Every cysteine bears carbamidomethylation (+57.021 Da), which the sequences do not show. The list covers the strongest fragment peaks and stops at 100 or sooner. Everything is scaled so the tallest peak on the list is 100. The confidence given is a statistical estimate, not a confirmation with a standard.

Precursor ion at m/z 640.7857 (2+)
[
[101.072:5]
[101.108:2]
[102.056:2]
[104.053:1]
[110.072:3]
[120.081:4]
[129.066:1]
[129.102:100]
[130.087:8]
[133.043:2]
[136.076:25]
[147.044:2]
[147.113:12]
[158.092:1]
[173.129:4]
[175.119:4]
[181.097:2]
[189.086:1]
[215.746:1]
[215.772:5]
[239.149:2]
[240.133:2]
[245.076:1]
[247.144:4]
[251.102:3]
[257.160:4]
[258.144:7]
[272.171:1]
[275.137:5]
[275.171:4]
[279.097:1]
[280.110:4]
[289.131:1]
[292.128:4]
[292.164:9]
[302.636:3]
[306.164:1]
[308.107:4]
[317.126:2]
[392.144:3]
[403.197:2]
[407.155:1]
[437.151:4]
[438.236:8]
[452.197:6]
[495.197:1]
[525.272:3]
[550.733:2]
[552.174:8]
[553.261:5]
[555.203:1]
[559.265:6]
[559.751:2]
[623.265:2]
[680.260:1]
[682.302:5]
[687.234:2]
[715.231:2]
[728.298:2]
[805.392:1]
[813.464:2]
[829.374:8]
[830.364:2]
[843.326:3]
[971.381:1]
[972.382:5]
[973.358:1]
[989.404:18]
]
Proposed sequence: YKCFEDYQK (99%)
Monoisotopic mass: 1279.5543 Da
Bond coverage: 7 of 8
Protein: 1,4-alpha-glucan branching enzyme (EmuJ_000239850, A0A087W1Q2)
Precursor neutral mass: 1279.557 Da
Residues the ladder does not order: Y1-K2
Matched peaks: y1-H2O (129.102); Imm-Y (136.076); y7 (989.404); y1 (147.113); b2 (292.164); y3 (438.236); y1-NH3 (130.087); y6 (829.374); internal CFED (552.174); y2-NH3 (258.144); b3 (452.197); Imm-Q (101.072); y5 (682.302); y4 (553.261); y7-NH3 (972.382); b2-NH3 (275.137); y2 (275.171); internal CFE (437.151); y2-H2O (257.160); Imm-F (120.081); internal FED (392.144); b6 (843.326); Imm-C(cam) (133.043); y8-NH3++ (550.733); Imm-K (101.108); b5 (728.298); Imm-E (102.056); y7-H2O (971.381); internal DYQ (407.155); y7++ (495.197)

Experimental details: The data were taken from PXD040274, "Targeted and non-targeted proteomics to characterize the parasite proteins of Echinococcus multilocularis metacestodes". This sample is of Echinococcus multilocularis origin. Recorded for this sample: material: metacestode vesicle tissue; method: nanoLC C18, Q Exactive, data-dependent label-free. The sample was digested using trypsin. Frag. method: HCD.